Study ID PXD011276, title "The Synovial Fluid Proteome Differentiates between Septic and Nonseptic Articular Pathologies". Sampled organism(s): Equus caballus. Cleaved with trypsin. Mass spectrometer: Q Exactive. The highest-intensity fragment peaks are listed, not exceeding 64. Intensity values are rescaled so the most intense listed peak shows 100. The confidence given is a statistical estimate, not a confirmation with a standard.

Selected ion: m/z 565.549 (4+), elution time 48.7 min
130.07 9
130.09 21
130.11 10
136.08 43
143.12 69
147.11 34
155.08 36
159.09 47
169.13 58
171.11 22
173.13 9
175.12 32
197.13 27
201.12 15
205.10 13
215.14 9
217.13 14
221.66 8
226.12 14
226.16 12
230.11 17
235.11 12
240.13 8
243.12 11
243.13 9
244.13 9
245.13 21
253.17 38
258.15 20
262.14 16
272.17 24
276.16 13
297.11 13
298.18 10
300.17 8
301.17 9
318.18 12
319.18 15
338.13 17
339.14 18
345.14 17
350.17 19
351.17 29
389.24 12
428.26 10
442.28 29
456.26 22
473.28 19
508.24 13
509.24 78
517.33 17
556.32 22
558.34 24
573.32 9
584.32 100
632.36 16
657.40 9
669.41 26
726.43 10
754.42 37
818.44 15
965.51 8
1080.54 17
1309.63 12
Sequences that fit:
1. [Carbamidomethyl]-LREQLGPVTQDFWDKLEK 85%
2. anything else 15%
Modified residues: carbamidomethylation on the N-terminus
Elemental formula: C102H159N27O31
Theoretical neutral mass: 2258.1695 Da
Intensity explained: 40%
Bonds covered: 13 of 17
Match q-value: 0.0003
Source protein: Apolipoprotein A-I (APOA1, A0A9L0RR06)
Protein's organism: Equus caballus
Stretches of unproven order: R2-E3, L5-G6, P7-V8, T9-Q10
Peaks accounted for: 147.11 -> y1, 276.16 -> y2, 389.24 -> y3, 517.33 -> y4, 632.36 -> y5, 818.44 -> y6, 965.51 -> y7, 1080.54 -> y8, 1309.63 -> y10, 171.11 -> b1, 456.26 -> b3, 584.32 -> b4, 754.42 -> b6, 130.09 -> y1-NH3, 258.15 -> y2-H2O, 143.12 -> a1, 428.26 -> a3, 556.32 -> a4, 726.43 -> a6, 298.18 -> int. PVT, 345.14 -> int. TQD, 159.09 -> imm W